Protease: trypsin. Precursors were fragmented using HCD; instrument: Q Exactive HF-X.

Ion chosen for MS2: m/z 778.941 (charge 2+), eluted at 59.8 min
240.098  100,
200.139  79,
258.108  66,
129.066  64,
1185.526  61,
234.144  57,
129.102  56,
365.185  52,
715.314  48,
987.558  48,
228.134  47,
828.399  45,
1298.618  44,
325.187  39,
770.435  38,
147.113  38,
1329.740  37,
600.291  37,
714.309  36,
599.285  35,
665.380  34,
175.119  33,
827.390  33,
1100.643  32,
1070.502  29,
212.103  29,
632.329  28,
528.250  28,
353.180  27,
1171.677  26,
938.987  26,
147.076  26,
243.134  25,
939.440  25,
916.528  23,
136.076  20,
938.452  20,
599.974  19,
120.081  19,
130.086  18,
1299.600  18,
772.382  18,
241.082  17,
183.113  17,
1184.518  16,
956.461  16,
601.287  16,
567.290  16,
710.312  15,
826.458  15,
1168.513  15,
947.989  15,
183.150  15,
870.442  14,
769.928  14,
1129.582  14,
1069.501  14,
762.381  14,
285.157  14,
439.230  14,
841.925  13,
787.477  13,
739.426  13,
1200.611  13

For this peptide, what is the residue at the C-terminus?
Lysine, K.

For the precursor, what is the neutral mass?
A neutral mass of 1555.867 Da follows from (m/z − 1.00728) × 2.

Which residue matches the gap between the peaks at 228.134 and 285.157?
The step is 57.023; glycine (G) has residue mass 57.021 and matches it.

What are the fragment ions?
147.113 is y1 +K | 787.477 is y7 | 916.528 is y8 +E | 987.558 is y9 +A | 1100.643 is y10 +L | 1171.677 is y11 +A | 1329.740 is y13 +GT | 665.380 is y13(2+) | 228.134 is b2 +NL | 285.157 is b3 +G | 129.102 is y1-H2O | 130.086 is y1-NH3 | 439.230 is b5-H2O | 200.139 is a2 | 769.928 is parent-H2O(2+) | 770.435 is parent-NH3(2+)

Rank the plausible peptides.
NLGTALAELRTAAQK
Confidence in the match: 0.98
Another precursor seems to contribute: EQLDNQLDAYMSK [z=2] - 234.144 is y2 | 258.108 is b2 | 365.185 is y3 | 528.250 is y4 | 599.285 is y5 | 714.309 is y6 | 1069.501 is y9 | 1184.518 is y10